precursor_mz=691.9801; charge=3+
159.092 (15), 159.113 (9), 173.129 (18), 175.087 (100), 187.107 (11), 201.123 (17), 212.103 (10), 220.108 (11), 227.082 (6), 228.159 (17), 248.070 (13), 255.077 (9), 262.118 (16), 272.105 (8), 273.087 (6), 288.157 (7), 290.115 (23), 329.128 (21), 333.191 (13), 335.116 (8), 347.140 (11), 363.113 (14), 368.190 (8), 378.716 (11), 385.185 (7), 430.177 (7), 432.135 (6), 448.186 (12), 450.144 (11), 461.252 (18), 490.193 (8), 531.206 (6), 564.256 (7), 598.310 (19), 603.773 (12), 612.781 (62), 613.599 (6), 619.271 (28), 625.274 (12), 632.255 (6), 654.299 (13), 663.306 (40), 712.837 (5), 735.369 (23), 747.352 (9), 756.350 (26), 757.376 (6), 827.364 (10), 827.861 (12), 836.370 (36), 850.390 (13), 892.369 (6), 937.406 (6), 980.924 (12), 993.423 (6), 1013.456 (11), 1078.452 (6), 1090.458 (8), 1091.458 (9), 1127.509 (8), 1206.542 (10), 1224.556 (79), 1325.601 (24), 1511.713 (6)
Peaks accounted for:
612.78 → y10++
663.31 → y11++
836.37 → y14++
756.35 → y13++
1325.60 → y11
735.37 → y6
290.12 → SW(+15.99) internal
329.13 → C(+57.02)SV-H2O internal
598.31 → y5
461.25 → y4
173.13 → a2
201.12 → b2
262.12 → SW(+15.99)-CO internal
159.09 → immonium W
363.11 → W(+15.99)C(+57.02) internal
654.30 → y11-H2O++
248.07 → C(+57.02)S internal
333.19 → y2
603.77 → y10-H2O++
625.27 → y15+++
827.86 → y14-NH3++
448.19 → C(+57.02)SVT internal
980.92 → y16++
187.11 → SV internal
450.14 → SW(+15.99)C(+57.02) internal
1013.46 → y8
347.14 → C(+57.02)SV internal
827.36 → y14-H2O++
212.10 → PN internal
747.35 → y13-H2O++
159.11 → SV-CO internal
272.11 → SW(+15.99)-H2O internal
335.12 → W(+15.99)C(+57.02)-CO internal
1127.51 → y9
368.19 → y6++
490.19 → PNYD internal
385.19 → b3-H2O
564.26 → y9++
288.16 → SVT internal
632.26 → b5-H2O
1511.71 → y13
432.14 → SW(+15.99)C(+57.02)-H2O internal
937.41 → y15++
712.84 → y12++
Best hit: ISW(+15.99)C(+57.02)SVTPNYDHHGAWK (prob. 0.90)
Modified residues: oxidation on W3 and carbamidomethylation on C4 | Monoisotopic mass: 2072.9163 Da | Precursor error: +1.0 ppm | Share of listed intensity explained: 65% | Bond coverage: 13 of 16 | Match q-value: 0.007

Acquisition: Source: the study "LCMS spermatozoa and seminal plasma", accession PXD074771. The sample material stems from Equus caballus. Paired proteomic comparison of seminal plasma and spermatozoa fractions obtained from the same ejaculates of adult stallions. The aim is to compare abundance-based functional specialization between the two semen compartments. Sample details: material: seminal plasma. Proteolysis: trypsin. Measured on Q Exactive HF (HCD).